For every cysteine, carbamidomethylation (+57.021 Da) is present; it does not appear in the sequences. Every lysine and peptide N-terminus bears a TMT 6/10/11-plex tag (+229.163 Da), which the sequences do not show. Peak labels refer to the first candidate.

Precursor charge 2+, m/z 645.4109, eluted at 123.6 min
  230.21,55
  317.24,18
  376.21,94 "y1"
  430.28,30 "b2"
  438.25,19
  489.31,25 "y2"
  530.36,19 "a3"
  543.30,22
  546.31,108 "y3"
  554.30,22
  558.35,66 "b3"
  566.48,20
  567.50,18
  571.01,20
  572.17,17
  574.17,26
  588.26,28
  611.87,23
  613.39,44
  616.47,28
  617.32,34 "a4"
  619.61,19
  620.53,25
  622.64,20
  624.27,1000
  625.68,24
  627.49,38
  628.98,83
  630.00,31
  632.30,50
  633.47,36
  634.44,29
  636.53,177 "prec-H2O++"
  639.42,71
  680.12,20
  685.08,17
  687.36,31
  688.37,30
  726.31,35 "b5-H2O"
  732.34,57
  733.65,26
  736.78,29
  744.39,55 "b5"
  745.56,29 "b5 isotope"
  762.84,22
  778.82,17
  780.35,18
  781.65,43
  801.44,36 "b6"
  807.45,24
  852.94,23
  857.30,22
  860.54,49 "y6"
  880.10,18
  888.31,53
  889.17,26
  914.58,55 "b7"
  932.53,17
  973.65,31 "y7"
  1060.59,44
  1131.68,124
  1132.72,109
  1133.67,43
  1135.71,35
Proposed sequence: SLQSVGLK (0.98)
Modified residues: only the fixed ones; Error: -3.7 ppm; Intensity explained: 24%; Backbone bonds with an ion: 6 of 7; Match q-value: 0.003; Taxon: Rattus norvegicus; Residues the ladder does not order: S4-V5

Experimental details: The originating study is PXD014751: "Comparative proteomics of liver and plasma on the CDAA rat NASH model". The sample under study is from Rattus norvegicus. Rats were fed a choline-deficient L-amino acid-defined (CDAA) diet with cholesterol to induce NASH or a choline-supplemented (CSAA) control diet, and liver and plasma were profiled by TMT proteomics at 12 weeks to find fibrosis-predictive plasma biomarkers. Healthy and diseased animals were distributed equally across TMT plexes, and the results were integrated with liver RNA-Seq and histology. Digest: trypsin. The peptide ions were fragmented by CID; the mass spectrometer was Orbitrap Fusion Lumos. Fragment m/z values are accurate only to about 0.5.